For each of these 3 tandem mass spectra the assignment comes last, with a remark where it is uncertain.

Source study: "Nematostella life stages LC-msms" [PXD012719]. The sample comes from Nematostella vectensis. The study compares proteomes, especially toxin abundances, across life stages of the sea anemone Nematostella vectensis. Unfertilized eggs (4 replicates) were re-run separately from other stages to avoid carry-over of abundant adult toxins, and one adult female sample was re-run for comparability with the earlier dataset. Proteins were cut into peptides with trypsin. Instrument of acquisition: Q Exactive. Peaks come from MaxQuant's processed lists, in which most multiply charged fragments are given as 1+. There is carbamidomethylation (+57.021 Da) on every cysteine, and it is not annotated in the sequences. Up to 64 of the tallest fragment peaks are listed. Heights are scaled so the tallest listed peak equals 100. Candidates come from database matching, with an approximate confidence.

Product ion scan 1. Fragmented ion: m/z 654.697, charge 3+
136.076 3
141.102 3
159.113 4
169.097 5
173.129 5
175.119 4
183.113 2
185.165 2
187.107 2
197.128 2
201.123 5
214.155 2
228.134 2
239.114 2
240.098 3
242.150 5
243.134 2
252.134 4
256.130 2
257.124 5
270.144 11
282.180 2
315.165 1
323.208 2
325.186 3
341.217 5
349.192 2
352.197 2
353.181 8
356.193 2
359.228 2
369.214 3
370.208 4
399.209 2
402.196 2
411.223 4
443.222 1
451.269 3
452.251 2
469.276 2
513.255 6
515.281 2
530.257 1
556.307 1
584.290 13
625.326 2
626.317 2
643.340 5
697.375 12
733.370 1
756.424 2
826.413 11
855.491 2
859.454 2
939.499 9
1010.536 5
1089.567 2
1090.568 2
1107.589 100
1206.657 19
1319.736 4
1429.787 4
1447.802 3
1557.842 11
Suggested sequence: ISSVQQIVPALELANSHR [almost certain, 99%]
Observed mass: 1961.069 Da
Assigned peaks: {"141.10": "int. PA-CO", "159.11": "int. SV-CO", "169.10": "int. PA", "173.13": "a2+", "175.12": "y1+", "183.11": "b2-H2O+", "187.11": "int. SV", "197.13": "int. VP", "201.12": "b2+", "214.16": "int. QI-CO", "228.13": "int. VQ", "242.15": "int. QI", "243.13": "int. LE", "257.12": "int. QQ", "270.14": "b3-H2O+", "282.18": "int. PAL", "315.17": "int. SVQ", "341.22": "int. QIV", "349.19": "y6++", "356.19": "int. VQQ", "369.21": "b4-H2O+", "370.21": "int. QQI", "399.21": "y3+", "402.20": "int. SSVQ", "411.22": "int. PALE", "443.22": "int. SVQQ", "469.28": "int. VQQI", "513.26": "y4+", "515.28": "b5+", "584.29": "y5+", "625.33": "b6-H2O+", "626.32": "b6-NH3+", "643.34": "b6+", "697.38": "y6+", "756.42": "b7+", "826.41": "y7+", "855.49": "b8+", "939.50": "y8+", "1010.54": "y9+", "1090.57": "y10-NH3+", "1107.59": "y10+", "1206.66": "y11+", "1319.74": "y12+", "1429.79": "y13-H2O+", "1447.80": "y13+", "1557.84": "y14-H2O+"}

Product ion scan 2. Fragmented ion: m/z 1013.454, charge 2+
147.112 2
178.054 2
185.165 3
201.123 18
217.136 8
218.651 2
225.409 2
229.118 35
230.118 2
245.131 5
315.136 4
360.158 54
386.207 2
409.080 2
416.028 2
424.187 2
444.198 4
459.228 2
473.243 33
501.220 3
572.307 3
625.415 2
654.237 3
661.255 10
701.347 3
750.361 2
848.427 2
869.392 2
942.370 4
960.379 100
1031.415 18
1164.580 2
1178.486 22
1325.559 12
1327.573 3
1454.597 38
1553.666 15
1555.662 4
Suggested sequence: DIMLVEFFAPW[Oxidation]CGHCK [more likely than not, 70%]; alternatively DIMLVEFFAP[Oxidation]WCGHCK [less likely, 30%]
The fragments leave the site open.
Observed mass: 2024.893 Da
Assigned peaks (first sequence): {"147.11": "y1+", "201.12": "a2+", "217.14": "int. IM-CO", "229.12": "b2+", "245.13": "int. IM", "360.16": "b3+", "424.19": "int. EFF", "444.20": "y3+", "473.24": "b4+", "501.22": "y4+", "572.31": "b5+", "661.26": "y5+", "701.35": "b6+", "848.43": "b7+", "960.38": "y7+", "1031.42": "y8+", "1178.49": "y9+", "1325.56": "y10+", "1454.60": "y11+", "1553.67": "y12+"}

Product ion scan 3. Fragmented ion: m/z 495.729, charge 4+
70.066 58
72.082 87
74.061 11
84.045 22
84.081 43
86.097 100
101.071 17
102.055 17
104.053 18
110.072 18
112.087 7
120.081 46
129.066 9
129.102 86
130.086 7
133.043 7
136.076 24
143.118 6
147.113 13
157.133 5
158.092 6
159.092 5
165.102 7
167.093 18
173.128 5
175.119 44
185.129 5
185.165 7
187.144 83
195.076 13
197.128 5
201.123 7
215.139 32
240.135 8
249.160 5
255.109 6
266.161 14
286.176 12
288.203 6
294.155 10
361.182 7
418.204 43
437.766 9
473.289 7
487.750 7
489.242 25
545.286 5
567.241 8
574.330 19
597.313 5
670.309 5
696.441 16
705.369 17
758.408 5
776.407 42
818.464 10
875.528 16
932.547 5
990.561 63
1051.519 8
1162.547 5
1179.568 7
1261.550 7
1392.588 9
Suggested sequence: MKGDYYRYEGEVAGADR [highly likely, 90%]
Observed mass: 1978.887 Da
Assigned peaks: {"72.08": "immonium V", "84.05": "immonium E-H2O", "84.08": "immonium K-NH3", "102.06": "immonium E", "104.05": "immonium M", "112.09": "immonium R-NH3", "136.08": "immonium Y", "158.09": "y1-NH3+", "175.12": "y1+", "361.18": "y3+", "418.20": "y4+", "489.24": "y5+", "1392.59": "b11+"}